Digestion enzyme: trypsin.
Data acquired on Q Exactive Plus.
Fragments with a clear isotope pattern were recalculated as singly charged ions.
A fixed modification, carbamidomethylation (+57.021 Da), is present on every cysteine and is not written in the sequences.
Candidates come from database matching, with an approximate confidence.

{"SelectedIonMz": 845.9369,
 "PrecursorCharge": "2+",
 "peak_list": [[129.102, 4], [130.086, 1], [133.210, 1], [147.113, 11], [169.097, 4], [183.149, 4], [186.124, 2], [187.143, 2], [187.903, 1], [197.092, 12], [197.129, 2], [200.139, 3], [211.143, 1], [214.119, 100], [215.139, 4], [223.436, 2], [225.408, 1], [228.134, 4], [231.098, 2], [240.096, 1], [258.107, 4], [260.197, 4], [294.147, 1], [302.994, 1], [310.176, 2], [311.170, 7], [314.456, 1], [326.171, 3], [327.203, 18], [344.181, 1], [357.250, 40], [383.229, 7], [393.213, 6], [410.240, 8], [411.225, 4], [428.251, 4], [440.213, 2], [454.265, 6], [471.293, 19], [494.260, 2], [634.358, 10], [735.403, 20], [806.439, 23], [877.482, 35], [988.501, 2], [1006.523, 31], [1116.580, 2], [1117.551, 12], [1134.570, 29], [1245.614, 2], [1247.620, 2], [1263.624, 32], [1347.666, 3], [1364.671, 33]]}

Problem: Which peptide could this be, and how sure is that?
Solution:
1. VNLTEQEAATYNPIK - 99%

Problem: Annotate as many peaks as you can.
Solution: {"y1": 147.113, "y2": 260.197, "y3": 357.250, "y4": 471.293, "y5": 634.358, "y6": 735.403, "y7": 806.439, "y8": 877.482, "y9": 1006.523, "y10": 1134.570, "y11": 1263.624, "y12": 1364.671, "b2": 214.119, "b3": 327.203, "b4": 428.251, "y1-H2O": 129.102, "y1-NH3": 130.086, "y4-NH3": 454.265, "y9-H2O": 988.501, "y10-NH3": 1117.551, "y11-H2O": 1245.614, "b2-NH3": 197.092, "b3-NH3": 310.176, "b4-H2O": 410.240, "b4-NH3": 411.225, "a2": 186.124, "internal PI-CO": 183.149, "internal LT-CO": 187.143, "internal LT-H2O": 197.129, "internal NL-CO": 200.139, "internal PI": 211.143, "internal LT": 215.139, "internal NL": 228.134, "internal TE": 231.098, "internal EQ-H2O": 240.096, "internal EQ": 258.107, "internal LTE-H2O": 326.171, "internal LTE": 344.181}

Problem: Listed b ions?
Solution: b2, b3 and b4.

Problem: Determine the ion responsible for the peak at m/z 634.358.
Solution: At m/z 634.358 the ion is y5, which denotes the last 5 residues (YNPIK), charge 1+.